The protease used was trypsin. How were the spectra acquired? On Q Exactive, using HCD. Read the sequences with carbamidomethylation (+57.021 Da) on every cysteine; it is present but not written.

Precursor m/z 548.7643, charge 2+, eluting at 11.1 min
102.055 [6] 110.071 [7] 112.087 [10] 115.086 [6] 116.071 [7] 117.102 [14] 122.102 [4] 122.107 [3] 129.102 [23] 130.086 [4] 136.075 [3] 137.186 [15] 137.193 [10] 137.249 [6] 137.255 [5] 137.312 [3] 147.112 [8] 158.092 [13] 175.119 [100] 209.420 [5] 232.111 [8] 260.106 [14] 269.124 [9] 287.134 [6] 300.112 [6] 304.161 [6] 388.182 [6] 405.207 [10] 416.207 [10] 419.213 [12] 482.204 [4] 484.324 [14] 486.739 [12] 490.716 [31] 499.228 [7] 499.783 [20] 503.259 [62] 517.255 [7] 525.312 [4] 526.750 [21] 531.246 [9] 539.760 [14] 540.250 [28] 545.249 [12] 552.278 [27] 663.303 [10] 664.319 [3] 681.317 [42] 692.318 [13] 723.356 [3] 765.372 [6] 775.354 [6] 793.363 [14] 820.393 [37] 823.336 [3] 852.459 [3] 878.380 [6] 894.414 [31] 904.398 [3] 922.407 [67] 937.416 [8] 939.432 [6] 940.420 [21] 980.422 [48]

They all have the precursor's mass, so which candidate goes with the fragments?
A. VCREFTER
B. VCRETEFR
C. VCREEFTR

A, which is VCREFTER.

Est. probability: 0.99
Interpreted peaks: 102.055: immonium E | 112.087: immonium R-17 | 158.092: y1-17 | 175.119: y1 | 232.111: a2 | 260.106: b2 | 287.134: y2-17 | 304.161: y2 | 388.182: y3-17 | 405.207: y3 | 416.207: b3 | 419.213: y6^2 | 490.716: y7-17^2 | 499.228: y7^2 | 517.255: a4 | 539.760: precursor-18^2 | 540.250: precursor-17^2 | 545.249: b4 | 552.278: y4 | 663.303: y5-18 | 664.319: a5 | 681.317: y5 | 692.318: b5 | 765.372: a6 | 775.354: b6-18 | 793.363: b6 | 820.393: y6-17 | 894.414: a7 | 904.398: b7-18 | 922.407: b7 | 980.422: y7-17